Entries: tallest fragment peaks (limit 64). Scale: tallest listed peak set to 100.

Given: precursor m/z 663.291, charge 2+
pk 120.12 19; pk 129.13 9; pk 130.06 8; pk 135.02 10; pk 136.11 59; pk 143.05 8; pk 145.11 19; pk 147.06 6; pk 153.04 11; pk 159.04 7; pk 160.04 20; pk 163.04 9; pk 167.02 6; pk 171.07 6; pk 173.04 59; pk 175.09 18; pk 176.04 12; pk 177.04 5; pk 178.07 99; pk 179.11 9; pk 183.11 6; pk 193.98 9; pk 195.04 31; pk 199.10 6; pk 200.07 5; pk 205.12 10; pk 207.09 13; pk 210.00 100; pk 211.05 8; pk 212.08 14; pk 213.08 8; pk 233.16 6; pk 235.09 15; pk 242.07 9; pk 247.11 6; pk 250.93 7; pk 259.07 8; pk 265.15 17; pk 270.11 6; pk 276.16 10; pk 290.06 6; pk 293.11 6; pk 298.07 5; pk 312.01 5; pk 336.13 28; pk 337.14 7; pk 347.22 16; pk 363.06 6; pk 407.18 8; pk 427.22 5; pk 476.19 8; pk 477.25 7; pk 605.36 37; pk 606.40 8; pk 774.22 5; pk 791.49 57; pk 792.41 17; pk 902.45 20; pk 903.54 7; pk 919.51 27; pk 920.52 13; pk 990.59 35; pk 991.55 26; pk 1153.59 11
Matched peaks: [(136.11, "Y immonium"), (173.04, "b1"), (791.49, "y6"), (605.36, "y5"), (990.59, "y8"), (336.13, "b2"), (919.51, "y7"), (991.55, "y8 13C"), (902.45, "y7-NH3"), (145.11, "a1"), (175.09, "y1"), (792.41, "y6 13C"), (347.22, "y3"), (920.52, "y7 13C"), (1153.59, "y9"), (276.16, "y2"), (407.18, "b3"), (606.40, "y5 13C"), (476.19, "y4"), (159.04, "W immonium"), (903.54, "y7-NH3 13C")]
Rank 1: (+43.01)-EYAQWEEATR
Certainty: 90%
Other candidates: n/a
Chemical formula: C57H80N16O21 | Theoretical neutral mass: 1324.5684 Da | Bond coverage: 9 of 9 | Neutral mass: 1324.567 Da

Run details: The peptides come from proteins digested with trypsin. Fragment ions were generated by HCD. The fragment scans are low resolution (about ±0.5 m/z).